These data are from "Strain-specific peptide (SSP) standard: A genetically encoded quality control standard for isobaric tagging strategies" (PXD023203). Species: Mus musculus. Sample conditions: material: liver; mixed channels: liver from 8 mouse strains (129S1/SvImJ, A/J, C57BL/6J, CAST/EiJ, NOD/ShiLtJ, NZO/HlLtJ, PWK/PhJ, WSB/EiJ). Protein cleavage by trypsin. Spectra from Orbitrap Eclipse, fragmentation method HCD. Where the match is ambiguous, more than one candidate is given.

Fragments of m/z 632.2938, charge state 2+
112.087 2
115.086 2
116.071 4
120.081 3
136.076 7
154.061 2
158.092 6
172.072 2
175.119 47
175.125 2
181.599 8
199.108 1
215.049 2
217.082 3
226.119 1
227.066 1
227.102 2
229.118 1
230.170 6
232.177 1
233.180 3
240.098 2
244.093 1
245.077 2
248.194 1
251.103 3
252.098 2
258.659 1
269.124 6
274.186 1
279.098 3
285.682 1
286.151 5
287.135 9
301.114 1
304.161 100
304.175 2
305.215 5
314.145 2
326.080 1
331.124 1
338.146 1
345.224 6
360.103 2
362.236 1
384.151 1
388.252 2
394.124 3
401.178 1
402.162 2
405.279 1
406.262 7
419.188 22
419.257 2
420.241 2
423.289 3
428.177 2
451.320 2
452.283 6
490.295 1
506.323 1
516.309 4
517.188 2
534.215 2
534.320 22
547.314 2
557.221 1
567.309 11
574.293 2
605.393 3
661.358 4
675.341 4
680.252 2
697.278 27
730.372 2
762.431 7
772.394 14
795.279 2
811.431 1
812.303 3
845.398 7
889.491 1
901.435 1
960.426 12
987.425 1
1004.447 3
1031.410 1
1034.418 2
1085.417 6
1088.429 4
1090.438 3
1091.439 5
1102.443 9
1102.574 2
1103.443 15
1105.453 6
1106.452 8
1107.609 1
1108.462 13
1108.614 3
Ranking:
#1 [+304.2071]-FDYDDER	0.99
Formula: C49[13C]7H79N11[15N]2O20
Monoisotopic mass: 1262.5740 Da
Bond coverage: 6 of 6
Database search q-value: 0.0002
Protein: Cytochrome P450 2F2 (Cyp2f2, P33267)
Protein positions: 188-194
Organism: Mus musculus
Observed mass: 1262.573 Da
Order not fixed by the main ion series: none
Fragment ions: 304.161 = y2; 175.119 = y1; 697.278 = y5; 419.188 = y3; 960.426 = b5; 567.309 = b2; 287.135 = y2-NH3; 845.398 = b4; 136.076 = Y immonium; 158.092 = y1-NH3; 452.283 = b1; 286.151 = y2-H2O; 305.215 = intact tag; 394.124 = internal DYD; 251.103 = internal DY-CO; 279.098 = internal DY; 812.303 = y6; 120.081 = F immonium; 217.082 = internal DE-CO; 730.372 = b3; 534.215 = y4; 517.188 = y4-NH3; 245.077 = internal DE; 402.162 = y3-NH3; 795.279 = y6-NH3; 112.087 = R-NH3 immonium; 360.103 = internal DDE; 680.252 = y5-NH3; 227.066 = internal DE-H2O; 401.178 = y3-H2O